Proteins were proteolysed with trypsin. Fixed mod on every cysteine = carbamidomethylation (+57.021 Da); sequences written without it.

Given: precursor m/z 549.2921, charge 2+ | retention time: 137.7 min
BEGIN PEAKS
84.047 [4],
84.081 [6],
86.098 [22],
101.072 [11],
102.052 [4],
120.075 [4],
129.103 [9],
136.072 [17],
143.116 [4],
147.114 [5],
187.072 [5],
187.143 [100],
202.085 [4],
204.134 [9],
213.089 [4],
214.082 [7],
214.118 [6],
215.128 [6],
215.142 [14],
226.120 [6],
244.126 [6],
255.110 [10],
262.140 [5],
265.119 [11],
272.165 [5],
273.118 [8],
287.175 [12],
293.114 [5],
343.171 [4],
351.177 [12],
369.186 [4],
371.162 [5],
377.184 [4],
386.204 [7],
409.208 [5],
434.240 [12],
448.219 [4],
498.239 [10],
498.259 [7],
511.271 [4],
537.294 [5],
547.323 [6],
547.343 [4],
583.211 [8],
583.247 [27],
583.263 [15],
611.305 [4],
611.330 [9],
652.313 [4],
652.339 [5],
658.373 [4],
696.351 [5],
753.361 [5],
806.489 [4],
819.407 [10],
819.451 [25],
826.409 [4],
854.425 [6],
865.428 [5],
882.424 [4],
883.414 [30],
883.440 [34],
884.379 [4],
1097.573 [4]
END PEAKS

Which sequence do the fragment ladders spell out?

The precursor m/z of 549.2921 at charge 2+ translates to a neutral mass of 1096.570 Da.

In the y series, reading runs from the C-terminus and begins at water plus a proton (19.018):
y1 147.114: +128.096 = K
y2 204.134: +57.020 = G
y3 351.177: +147.043 = M(+15.99)
y4 498.239: +147.062 = F
y5 611.330: +113.091 = L/I
y7 826.409: +215.079 = possibly N + T, or Q + S (order not shown)
y8 883.440: +57.031 = G
End of the y ladder to MH+: 214.14 = possibly L/I + T (order not shown)

b series (read from the N-terminus; start 1.007, a proton):
b2 215.142: +214.135 = possibly L/I + T (order not shown)
b3 272.165: +57.023 = G

Result: [214.135]G[215.079]LFM(ox)GK, incomplete where a mass is shown. Mass does not tell L from I, so L stands for either.

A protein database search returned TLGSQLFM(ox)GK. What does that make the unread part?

- TL: calculated 214.132, observed 214.135
- SQ: calculated 215.091, observed 215.079
Its calculated mass is 1096.559 Da, and the precursor gives 1096.570.

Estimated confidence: confident
Peak assignments: a2 at 187.14; y8 at 883.44; y8-CH4SO at 819.45; Imm-L/I at 86.10; b2 at 215.14; y3 at 351.18; y4-CH4SO at 434.24; y3-CH4SO at 287.18; Imm-Q at 101.07; y4 at 498.24; int GSQ-H2O at 255.11; y2 at 204.13; y1-H2O at 129.10; y5 at 611.33; int GSQ at 273.12; int LGSQ at 386.20; Imm-K-NH3 at 84.08; y5-CH4SO at 547.32; b3 at 272.17; y8-H2O at 865.43; y1 at 147.11; y7 at 826.41; p at 1097.57; Imm-Q-NH3 at 84.05